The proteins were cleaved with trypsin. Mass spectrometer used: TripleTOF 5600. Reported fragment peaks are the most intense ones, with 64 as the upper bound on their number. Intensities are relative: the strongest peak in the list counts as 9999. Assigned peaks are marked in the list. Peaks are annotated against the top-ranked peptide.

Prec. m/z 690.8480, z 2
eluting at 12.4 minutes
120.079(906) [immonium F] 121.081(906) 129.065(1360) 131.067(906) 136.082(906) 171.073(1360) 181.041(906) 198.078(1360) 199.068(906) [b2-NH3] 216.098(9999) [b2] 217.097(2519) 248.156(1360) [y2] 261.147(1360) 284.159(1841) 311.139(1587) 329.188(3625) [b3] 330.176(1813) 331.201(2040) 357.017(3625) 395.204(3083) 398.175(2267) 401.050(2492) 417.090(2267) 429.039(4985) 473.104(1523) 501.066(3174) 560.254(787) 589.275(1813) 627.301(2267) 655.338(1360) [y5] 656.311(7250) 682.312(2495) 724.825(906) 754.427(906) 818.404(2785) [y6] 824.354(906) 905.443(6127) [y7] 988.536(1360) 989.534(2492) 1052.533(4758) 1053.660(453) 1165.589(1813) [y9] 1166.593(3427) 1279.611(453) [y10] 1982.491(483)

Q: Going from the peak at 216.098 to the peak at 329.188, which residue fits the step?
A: The spacing of 113.090 matches leucine or isoleucine (L/I), whose residue mass is 113.084.

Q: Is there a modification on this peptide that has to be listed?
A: Reportable modification: yes; oxidation on M9.

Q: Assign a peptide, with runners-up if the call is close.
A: TNIFSYFLM[+15.9949]TK
How sure: 0.99

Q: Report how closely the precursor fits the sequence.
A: Compared with the calculated m/z (690.8470), the error amounts to +1.4 ppm.

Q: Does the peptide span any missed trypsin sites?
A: It has none.